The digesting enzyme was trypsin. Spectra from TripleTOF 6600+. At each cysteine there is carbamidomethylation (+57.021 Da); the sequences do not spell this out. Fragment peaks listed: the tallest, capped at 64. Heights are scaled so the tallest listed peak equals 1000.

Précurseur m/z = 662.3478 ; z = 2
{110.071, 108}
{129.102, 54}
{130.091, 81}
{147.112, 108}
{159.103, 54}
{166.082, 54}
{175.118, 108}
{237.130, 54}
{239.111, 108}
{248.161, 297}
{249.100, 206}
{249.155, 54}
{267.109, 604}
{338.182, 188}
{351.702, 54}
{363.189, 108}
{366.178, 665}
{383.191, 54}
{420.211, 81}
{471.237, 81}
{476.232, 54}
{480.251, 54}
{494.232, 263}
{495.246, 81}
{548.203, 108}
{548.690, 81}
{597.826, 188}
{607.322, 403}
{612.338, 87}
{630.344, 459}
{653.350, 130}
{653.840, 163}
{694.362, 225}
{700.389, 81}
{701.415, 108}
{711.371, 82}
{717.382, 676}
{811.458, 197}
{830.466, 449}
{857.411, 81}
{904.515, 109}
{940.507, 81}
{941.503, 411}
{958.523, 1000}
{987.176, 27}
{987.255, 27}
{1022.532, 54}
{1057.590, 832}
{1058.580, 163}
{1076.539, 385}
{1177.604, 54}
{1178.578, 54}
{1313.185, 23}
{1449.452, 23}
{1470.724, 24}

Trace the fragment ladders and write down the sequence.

For the precursor at m/z 662.3478 in charge state 2+, the neutral mass is 1322.681 Da.

The y series is read from the C-terminus and starts from water plus a proton (19.018):
y1 147.112: +128.094 = K
y2 248.161: +101.049 = T
y3 363.189: +115.028 = D
y4 420.211: +57.022 = G
y6 630.344: +210.133 = a gap, perhaps L/I + P
y7 717.382: +87.038 = S
y8 830.466: +113.084 = L/I
y9 958.523: +128.057 = Q
y10 1057.590: +99.067 = V
End of the y ladder to MH+: 266.10 = a gap, perhaps E + H

Stepping through the b ions from the N-terminus, beginning from a proton (1.007):
b2 267.109: +266.102 = a gap, perhaps E + H
b3 366.178: +99.069 = V
b4 494.232: +128.054 = Q
b5 607.322: +113.090 = L/I
b6 694.362: +87.040 = S
b 1076.539: +382.177 = a stretch of undetermined residues
b 1177.604: +101.065 = T
(MH+ - H2O) less the final b ion: 128.07 = K

Together the steps give <266.102>VQLS<210.133>GDTK, with each open stretch written as its mass. L stands for leucine or isoleucine, which have the same mass.

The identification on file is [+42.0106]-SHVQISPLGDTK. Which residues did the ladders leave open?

[+42.0106]-SH weighs 266.102, for the gap of 266.102.
PL weighs 210.137, for the gap of 210.133.
Calculated mass 1322.683 Da; observed 1322.681 Da.

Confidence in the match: 99%
Annotated peaks: imm(H) = 110.071 | y1-H2O = 129.102 | y1 = 147.112 | a2 = 239.111 | y2 = 248.161 | b2-H2O = 249.100 | b2 = 267.109 | a3 = 338.182 | y3 = 363.189 | b3 = 366.178 | internal-PLGD = 383.191 | y4 = 420.211 | b4-H2O = 476.232 | b4 = 494.232 | y11 2+ = 597.826 | b5 = 607.322 | y6-H2O = 612.338 | y6 = 630.344 | parent-H2O 2+ = 653.350 | parent-NH3 2+ = 653.840 | b6 = 694.362 | y7 = 717.382 | y8 = 830.466 | y9-H2O = 940.507 | y9-NH3 = 941.503 | y9 = 958.523 | y10 = 1057.590 | b10 = 1076.539 | b11 = 1177.604